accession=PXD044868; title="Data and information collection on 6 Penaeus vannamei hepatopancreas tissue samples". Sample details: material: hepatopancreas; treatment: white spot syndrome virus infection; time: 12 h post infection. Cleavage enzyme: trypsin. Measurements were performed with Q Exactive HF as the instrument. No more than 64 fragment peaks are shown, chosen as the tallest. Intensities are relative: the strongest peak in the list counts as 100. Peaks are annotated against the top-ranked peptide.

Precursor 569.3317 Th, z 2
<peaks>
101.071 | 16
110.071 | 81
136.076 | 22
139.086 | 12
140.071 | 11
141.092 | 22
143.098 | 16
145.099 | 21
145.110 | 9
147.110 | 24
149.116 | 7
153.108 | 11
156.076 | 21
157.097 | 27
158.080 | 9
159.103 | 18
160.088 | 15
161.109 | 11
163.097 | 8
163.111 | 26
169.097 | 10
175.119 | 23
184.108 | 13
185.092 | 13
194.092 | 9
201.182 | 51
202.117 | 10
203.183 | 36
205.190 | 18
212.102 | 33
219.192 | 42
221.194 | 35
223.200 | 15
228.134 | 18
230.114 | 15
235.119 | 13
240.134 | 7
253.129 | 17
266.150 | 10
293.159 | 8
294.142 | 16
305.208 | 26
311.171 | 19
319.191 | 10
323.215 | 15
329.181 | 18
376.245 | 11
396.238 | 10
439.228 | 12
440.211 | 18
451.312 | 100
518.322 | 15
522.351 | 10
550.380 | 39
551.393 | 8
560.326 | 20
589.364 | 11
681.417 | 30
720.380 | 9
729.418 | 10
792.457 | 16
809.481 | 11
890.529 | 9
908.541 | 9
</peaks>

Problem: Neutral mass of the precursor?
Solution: 1136.649 Da, found by subtracting 1.00728 from the m/z and multiplying the difference by 2.

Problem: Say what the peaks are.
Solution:
y1 +K[iTRAQ8plex] 451.312
y2 +V 550.380
y3 +M 681.417
y4 +Q 809.481
y5 +V 908.541
b2 +QT 230.114
b3 +V 329.181
y4-NH3 792.457
b2-H2O 212.102
b3-H2O 311.171
b4-H2O 439.228
b4-NH3 440.211
a1 101.071
a2 202.117
p-H2O 2+ 560.326
cleaved tag 305.208

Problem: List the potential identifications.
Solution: QTVQMVK[iTRAQ8plex]
Chance of being right: 0.98

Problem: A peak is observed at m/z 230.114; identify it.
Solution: The identity of the m/z 230.114 peak is b2: the first 2 residues (QT), charge 1+.